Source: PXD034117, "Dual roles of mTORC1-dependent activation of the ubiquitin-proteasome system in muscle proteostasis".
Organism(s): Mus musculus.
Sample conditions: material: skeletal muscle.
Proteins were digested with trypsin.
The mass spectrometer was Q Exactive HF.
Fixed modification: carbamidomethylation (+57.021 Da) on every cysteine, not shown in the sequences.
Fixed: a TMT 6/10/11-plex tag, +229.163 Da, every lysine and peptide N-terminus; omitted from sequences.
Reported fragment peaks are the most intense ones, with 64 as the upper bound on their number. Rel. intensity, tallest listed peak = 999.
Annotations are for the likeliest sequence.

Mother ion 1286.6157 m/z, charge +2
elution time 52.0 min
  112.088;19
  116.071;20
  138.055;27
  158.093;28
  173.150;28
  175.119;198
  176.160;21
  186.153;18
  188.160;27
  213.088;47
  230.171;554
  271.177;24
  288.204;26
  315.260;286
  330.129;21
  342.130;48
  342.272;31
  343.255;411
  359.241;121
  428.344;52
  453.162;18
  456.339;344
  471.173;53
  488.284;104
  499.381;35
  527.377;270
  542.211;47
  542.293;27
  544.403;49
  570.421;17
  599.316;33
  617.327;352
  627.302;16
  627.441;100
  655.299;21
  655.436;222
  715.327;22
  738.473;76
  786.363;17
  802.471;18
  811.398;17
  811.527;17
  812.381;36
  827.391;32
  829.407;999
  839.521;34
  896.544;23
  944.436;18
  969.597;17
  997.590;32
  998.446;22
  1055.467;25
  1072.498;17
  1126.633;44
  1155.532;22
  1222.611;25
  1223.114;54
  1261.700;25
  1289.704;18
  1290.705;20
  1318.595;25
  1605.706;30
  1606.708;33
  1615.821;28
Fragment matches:
112.088 → imm. R-NH3
158.093 → y1-NH3+
175.119 → y1+
213.088 → internal-DP
230.171 → cleaved tag
271.177 → y2-NH3+
288.204 → y2+
315.260 → a1+
330.129 → internal-EEA
342.130 → internal-PDE
343.255 → b1+
359.241 → y3+
428.344 → a2+
456.339 → b2+
471.173 → internal-PDEE
488.284 → y4+
499.381 → a3+
527.377 → b3+
542.211 → internal-PDEEA
599.316 → y5-H2O+
617.327 → y5+
627.441 → a4+
655.299 → internal-PDEEAL
655.436 → b4+
715.327 → y6-NH3+
738.473 → b5-CH4SO+
802.471 → b5+
811.398 → y7-H2O+
812.381 → y7-NH3+
829.407 → y7+
839.521 → b6-CH4SO+
896.544 → b7-CH4SO+
944.436 → y8+
997.590 → b8-CH4SO+
1055.467 → y9-NH3+
1072.498 → y9+
1126.633 → b9-CH4SO+
1155.532 → y10-CH4SO+
1289.704 → b10-CH4SO+
1290.705 → b10-CH4SO+ 13C
1318.595 → y11-CH4SO+
1605.706 → y14-CH4SO+
1606.708 → y14-CH4SO+ 13C
Suggested sequence: ILAQM(ox)TGTEYM(ox)QDPDEEALR
Match confidence: 0.99
Molecular formula: C105[13C]4H175N26[15N]O40S2
Calculated monoisotopic mass: 2571.2036 Da
Intensity explained: 90%
Backbone bonds with an ion: 13 of 19
From protein: LIM domain-binding protein 3 (Ldb3, Q9JKS4)
Species: Mus musculus
Measured neutral mass: 2571.217 Da
Order taken from the database: T6-M11, P14-D15